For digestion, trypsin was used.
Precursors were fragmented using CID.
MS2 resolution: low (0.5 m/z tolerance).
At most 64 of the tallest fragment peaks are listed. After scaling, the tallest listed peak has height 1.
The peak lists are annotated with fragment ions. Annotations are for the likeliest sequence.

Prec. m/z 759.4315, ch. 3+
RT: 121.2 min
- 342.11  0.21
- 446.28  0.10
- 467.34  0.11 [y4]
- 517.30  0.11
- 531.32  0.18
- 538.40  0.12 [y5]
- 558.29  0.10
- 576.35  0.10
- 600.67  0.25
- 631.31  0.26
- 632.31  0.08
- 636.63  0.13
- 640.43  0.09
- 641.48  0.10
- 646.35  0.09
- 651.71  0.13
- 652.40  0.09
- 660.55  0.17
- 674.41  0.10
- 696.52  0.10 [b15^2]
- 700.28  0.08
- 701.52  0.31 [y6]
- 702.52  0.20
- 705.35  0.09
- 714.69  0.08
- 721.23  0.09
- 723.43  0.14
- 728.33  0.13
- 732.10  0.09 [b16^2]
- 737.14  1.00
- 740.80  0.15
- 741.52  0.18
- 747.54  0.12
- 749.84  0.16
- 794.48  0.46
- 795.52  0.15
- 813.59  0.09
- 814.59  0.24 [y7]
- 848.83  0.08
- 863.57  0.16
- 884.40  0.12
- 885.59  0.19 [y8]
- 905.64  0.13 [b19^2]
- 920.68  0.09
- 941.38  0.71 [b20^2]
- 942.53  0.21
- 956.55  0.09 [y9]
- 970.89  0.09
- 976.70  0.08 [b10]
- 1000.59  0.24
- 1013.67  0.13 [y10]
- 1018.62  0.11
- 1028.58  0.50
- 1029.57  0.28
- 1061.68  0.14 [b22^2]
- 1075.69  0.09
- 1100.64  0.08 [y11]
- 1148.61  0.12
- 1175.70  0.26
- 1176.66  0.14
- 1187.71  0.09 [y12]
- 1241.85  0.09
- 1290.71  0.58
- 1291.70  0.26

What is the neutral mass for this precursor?
Take the m/z, subtract 1.00728, multiply what remains by 3, and you get 2275.273 Da.

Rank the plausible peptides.
VAK[Label:13C(6)15N(2)]EEGILAGISSGAAIYAAIQK[Label:13C(6)15N(2)]
Probability: 99%

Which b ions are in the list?
b10, b15, b16, b19, b20 and b22.

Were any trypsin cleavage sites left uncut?
No, none.